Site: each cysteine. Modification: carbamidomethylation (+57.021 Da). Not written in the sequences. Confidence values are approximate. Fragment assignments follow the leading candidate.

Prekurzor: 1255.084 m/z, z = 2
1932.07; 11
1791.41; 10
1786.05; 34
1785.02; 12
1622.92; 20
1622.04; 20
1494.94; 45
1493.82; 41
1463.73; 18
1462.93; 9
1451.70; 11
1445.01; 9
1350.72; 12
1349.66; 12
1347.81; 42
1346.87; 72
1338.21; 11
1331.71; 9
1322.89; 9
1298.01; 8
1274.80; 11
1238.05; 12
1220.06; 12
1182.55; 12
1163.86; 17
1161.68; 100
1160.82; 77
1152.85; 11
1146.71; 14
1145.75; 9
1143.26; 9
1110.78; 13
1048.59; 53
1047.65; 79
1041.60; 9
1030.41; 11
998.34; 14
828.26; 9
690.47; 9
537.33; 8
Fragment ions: 1047.65: y9; 1160.82: y10; 1346.87: y11; 1493.82: y12; 1622.04: y13; 1785.02: y14; 1932.07: y15; 1163.86: b9; 1349.66: b10; 1462.93: b11; 1145.75: b9-H2O; 1146.71: b9-NH3; 1331.71: b10-H2O; 1445.01: b11-H2O; 1048.59: y9 isotope; 1347.81: y11 isotope; 1350.72: b10 isotope; 1494.94: y12 isotope; 1622.92: y13 isotope
Interpretation: TSPYEFYQFWINQSDEDVIK, 0.90
Matched intensity: 62%
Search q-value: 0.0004
From protein: Tyrosine--tRNA ligase (tyrS, A6QHR2)
Observed mass: 2508.153 Da
Order not shown by the fragments: T1-E5, N12-K20

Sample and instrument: The sample comes from Staphylococcus aureus subsp. aureus str. Newman. The protease used was trypsin. The technique used to fragment the peptides was CID. MS2 resolution: low (0.5 m/z tolerance).